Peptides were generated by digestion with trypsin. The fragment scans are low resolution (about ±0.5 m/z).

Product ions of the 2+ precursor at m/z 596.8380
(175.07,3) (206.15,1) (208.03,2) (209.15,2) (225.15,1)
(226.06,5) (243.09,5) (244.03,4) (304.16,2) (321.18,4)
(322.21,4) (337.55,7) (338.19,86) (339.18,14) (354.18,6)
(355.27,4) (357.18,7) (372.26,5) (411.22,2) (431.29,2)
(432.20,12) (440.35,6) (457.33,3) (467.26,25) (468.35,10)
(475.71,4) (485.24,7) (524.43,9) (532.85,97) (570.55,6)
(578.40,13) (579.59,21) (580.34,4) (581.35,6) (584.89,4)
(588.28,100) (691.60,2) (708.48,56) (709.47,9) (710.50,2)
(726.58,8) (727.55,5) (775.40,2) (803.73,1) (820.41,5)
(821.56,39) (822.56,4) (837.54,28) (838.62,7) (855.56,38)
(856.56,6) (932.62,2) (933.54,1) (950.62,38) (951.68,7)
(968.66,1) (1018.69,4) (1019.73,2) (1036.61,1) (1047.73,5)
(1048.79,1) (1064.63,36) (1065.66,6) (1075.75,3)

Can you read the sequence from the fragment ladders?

The neutral mass calculated from the precursor m/z 596.8380 and charge 2+ is 1191.661 Da.

y series read C-terminus first; origin at water plus a proton (19.018):
y1 175.07: +156.05 = R
y2 338.19: +163.12 = Y
y3 467.26: +129.07 = E
y5 708.48: +241.22 = a gap consistent with K/Q + L/I
y6 821.56: +113.08 = L/I
y7 950.62: +129.06 = E
y8 1064.63: +114.01 = N
MH+ - last y ion: 128.04 = K/Q

b ions: N-terminus first, starting mass one proton (1.007):
b 372.26: +371.25 = an open gap
b 485.24: +112.98 = L/I
b 726.58: +241.34 = a gap consistent with K/Q + L/I
b 855.56: +128.98 = E
b 1018.69: +163.13 = Y
What is left from the last b ion to MH+ less water: 155.97 = R

That gives (K/Q)NEL[241.34 Da]EYR; these steps do not settle the rest. Any L could be I.

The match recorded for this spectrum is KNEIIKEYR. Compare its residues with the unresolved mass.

241.34 = IK (calculated 241.179)
Its calculated mass is 1191.661 Da, and the precursor gives 1191.661.

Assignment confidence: 0.99
Fragment annotation: [(588.28, "p-18^2"), (532.85, "y8^2"), (338.19, "y2"), (708.48, "y5"), (821.56, "y6"), (855.56, "b7"), (950.62, "y7"), (1064.63, "y8"), (837.54, "b7-18"), (467.26, "y3"), (578.40, "y4-17"), (726.58, "b6"), (485.24, "b4"), (951.68, "y7 13C"), (1065.66, "y8 13C"), (354.18, "b3-18"), (856.56, "b7 13C"), (581.35, "b5-17"), (226.06, "b2-17"), (372.26, "b3"), (580.34, "b5-18"), (321.18, "y2-17"), (822.56, "y6 13C"), (1018.69, "b8"), (175.07, "y1"), (457.33, "a4"), (932.62, "y7-18"), (1019.73, "b8 13C"), (225.15, "b2-18")]